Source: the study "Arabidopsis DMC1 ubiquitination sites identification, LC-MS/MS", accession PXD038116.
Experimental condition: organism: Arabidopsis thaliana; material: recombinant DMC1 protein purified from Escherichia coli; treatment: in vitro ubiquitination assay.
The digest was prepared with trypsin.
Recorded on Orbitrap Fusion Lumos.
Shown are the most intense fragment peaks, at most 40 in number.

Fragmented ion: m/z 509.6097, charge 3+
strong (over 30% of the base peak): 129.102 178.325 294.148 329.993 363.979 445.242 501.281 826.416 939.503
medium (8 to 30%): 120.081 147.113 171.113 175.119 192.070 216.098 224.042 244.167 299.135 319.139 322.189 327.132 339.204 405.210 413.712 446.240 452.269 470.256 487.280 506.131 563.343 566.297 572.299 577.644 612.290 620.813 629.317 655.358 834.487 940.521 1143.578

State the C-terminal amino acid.
R (arginine).

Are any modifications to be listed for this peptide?
No reportable modification.

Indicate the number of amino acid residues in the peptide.
A total of 14 residues.

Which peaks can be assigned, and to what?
{"immonium F": 120.081, "b2": 171.113, "y1": 175.119, "NGF internal": 319.139, "y3": 405.210, "y7²⁺": 413.712, "y8²⁺": 470.256, "y10²⁺": 572.299, "y11-NH3²⁺": 620.813, "y11²⁺": 629.317, "y5": 655.358, "y7": 826.416, "y8": 939.503}

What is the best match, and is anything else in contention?
LGVNGFIGNHLTER
Reliability: 99%

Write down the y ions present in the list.
y1, y3, y5, y7, y8, y10 and y11.

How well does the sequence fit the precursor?
The theoretical value, m/z 509.6073, yields a relative error of +4.7 ppm.